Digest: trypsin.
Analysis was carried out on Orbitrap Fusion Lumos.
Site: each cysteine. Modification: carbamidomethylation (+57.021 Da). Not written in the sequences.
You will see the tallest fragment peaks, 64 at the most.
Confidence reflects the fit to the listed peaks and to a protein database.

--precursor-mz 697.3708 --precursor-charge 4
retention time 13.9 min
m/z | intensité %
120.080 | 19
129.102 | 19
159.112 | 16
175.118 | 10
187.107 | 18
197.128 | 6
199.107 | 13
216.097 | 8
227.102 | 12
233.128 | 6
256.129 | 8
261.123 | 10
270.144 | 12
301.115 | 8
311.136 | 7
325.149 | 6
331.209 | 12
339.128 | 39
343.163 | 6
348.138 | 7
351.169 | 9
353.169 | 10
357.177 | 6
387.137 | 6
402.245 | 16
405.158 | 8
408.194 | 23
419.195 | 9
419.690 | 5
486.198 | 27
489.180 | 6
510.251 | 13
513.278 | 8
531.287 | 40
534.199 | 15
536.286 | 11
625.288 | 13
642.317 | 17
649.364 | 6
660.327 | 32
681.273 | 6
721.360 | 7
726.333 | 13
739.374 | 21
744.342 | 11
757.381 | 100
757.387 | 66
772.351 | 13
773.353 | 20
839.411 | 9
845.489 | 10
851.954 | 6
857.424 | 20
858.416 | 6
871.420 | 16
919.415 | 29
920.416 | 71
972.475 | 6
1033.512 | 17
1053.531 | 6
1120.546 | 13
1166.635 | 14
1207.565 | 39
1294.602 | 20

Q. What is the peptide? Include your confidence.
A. {"EELDKELPVLKPYFITNPEEAGVR": "99%"}

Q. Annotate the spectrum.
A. {"imm. F": 120.080, "y1": 175.118, "y3": 331.209, "internal EAGV": 357.177, "y4": 402.245, "internal PYF": 408.194, "y5-H2O": 513.278, "y5": 531.287, "internal KPYF": 536.286, "y6-H2O": 642.317, "y6": 660.327, "b6-H2O": 726.333, "y7-H2O": 739.374, "b6": 744.342, "y7": 757.387, "b7-H2O": 839.411, "b7": 857.424, "y8": 871.420, "y9": 972.475, "b9": 1053.531, "b10": 1166.635}

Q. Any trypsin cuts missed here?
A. The missed-cleavage count is 1, with no cut after K5.

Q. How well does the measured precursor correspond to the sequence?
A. The calculated m/z comes out at 697.3707, for an error of +0.1 ppm.